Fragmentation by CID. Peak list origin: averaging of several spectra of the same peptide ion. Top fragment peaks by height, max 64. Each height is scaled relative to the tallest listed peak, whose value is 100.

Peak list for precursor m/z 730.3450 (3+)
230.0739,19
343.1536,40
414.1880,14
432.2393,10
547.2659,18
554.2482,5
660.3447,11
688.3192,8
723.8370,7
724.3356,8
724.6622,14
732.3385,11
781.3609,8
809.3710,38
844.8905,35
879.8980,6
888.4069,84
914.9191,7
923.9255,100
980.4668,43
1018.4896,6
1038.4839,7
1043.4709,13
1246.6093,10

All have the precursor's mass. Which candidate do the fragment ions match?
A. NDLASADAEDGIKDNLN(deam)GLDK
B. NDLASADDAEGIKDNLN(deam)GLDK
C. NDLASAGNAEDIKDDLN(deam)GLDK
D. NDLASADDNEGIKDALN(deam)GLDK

Choice C (NDLASAGNAEDIKDDLN(deam)GLDK).

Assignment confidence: 0.99
Assigned peaks: 230.0739 (b2) | 343.1536 (b3) | 414.1880 (b4) | 432.2393 (y4) | 547.2659 (y5) | 554.2482 (b6-H2O) | 660.3447 (y6) | 688.3192 (y12^2) | 723.8370 (y13^2) | 724.3356 (precursor-H2O^3) | 724.6622 (precursor-NH3^3) | 809.3710 (y15^2) | 844.8905 (y16^2) | 879.8980 (y17-NH3^2) | 888.4069 (y17^2) | 914.9191 (y18-H2O^2) | 923.9255 (y18^2) | 980.4668 (y19^2) | 1018.4896 (y9) | 1246.6093 (y11)